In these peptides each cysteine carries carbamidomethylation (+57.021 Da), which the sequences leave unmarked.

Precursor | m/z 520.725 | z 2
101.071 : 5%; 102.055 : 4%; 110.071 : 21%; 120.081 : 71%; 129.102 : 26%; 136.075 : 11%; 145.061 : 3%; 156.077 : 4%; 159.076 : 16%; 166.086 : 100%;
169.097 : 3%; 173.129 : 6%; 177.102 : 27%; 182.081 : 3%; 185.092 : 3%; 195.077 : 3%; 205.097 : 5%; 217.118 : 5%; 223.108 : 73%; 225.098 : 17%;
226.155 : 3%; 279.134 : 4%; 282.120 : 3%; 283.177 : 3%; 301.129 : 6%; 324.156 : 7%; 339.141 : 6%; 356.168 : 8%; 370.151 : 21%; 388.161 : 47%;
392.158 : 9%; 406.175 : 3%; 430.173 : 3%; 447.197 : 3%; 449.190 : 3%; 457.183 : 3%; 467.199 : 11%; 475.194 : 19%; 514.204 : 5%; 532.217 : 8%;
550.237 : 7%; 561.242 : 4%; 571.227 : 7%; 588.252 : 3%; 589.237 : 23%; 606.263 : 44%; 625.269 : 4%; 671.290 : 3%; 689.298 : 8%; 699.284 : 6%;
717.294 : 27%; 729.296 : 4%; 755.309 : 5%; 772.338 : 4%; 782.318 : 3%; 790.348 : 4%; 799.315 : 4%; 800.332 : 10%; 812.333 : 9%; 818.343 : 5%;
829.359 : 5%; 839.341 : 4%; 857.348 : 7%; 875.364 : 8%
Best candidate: SYHSGGQTGF, probability 99%
Molecular formula: C45H61N13O16
Monoisotopic mass: 1039.4359 Da
Bond coverage: 8 of 9
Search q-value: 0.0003
Organism: Caenorhabditis elegans
Measured neutral mass: 1039.435 Da
Peaks accounted for:
166.086	y(1) +F
223.108	y(2) +G
324.156	y(3) +T
790.348	y(8)
388.161	b(3) +SYH
475.194	b(4) +S
532.217	b(5) +G
589.237	b(6) +G
717.294	b(7) +Q
818.343	b(8) +T
875.364	b(9) +G
205.097	y(2)-H2O
772.338	y(8)-H2O
370.151	b(3)-H2O
457.183	b(4)-H2O
514.204	b(5)-H2O
571.227	b(6)-H2O
699.284	b(7)-H2O
800.332	b(8)-H2O
857.348	b(9)-H2O
447.197	a(4)
561.242	a(6)
689.298	a(7)
145.061	int SG
159.076	int TG
225.098	int HS
282.120	int HSG
301.129	int YH
339.141	int HSGG
101.071	Q immonium
110.071	H immonium
120.081	F immonium
136.075	Y immonium

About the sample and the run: Species sampled: Caenorhabditis elegans. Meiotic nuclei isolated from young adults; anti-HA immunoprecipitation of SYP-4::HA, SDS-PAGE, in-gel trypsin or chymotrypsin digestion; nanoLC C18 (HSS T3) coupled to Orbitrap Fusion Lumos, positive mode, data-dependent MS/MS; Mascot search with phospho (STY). Experimental condition: strain: syp-4::ha(ie29); gfp::cosa-1(meIs8); genotype: HA-tagged SYP-4, GFP-tagged COSA-1; material: meiotic nuclei from germline; time: young adult (48 hours after L1); medium: peptone-enriched nematode growth medium with E. coli OP50; treatment: bait: anti-HA antibody (SYP-4::HA); extract: anti-HA immunoprecipitation, in-gel digestion. Cleavage enzyme: chymotrypsin.